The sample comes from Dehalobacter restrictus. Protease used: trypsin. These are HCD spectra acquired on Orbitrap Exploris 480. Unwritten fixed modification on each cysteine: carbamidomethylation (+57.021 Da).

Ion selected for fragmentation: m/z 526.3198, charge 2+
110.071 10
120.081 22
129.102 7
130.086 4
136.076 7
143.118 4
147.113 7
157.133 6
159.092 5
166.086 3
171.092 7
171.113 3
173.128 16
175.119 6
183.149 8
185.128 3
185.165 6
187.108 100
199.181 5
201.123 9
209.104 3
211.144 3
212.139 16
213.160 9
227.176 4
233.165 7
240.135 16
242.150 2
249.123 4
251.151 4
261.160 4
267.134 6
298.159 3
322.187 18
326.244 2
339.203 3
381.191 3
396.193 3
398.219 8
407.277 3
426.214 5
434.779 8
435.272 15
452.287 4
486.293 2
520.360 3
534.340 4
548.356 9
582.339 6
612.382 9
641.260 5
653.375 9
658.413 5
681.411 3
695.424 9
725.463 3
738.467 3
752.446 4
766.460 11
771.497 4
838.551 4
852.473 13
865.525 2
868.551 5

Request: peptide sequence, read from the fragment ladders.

Precursor (2+) at m/z 526.3198: neutral mass 1050.625 Da.

For the b series, read from the N-terminus and start from a proton (1.007):
b2 185.128: +184.121 = a gap, perhaps A + L/I
b3 322.187: +137.059 = H
b4 435.272: +113.085 = L/I
b5 548.356: +113.084 = L/I
b6 695.424: +147.068 = F
b7 766.460: +71.036 = A
b8 865.525: +99.065 = V
Between the last b ion and the whole peptide (MH+ - H2O): 168.10 = a gap, perhaps A + P

These steps get as far as (184.121 Da)HLLFAV(168.10 Da), leaving the gaps open. I and L are not distinguished.

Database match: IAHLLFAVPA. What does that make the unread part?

- IA: calculated 184.121, observed 184.121
- PA: calculated 168.090, observed 168.10
Calculated mass 1050.623 Da; observed 1050.625 Da.

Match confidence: very strong, 99%
Fragment ions: 110.07 = H immonium, 120.08 = F immonium, 143.12 = internal-AV-CO, 157.13 = a2, 171.11 = internal-AV, 185.13 = b2, 187.11 = y2, 199.18 = internal-LL-CO, 209.10 = internal-AH, 227.18 = internal-LL, 233.17 = internal-LF-CO, 251.15 = internal-HL, 261.16 = internal-LF, 322.19 = b3, 339.20 = y4-H2O, 407.28 = a4, 435.27 = b4, 520.36 = a5, 548.36 = b5, 695.42 = b6, 738.47 = a7, 766.46 = b7, 865.53 = b8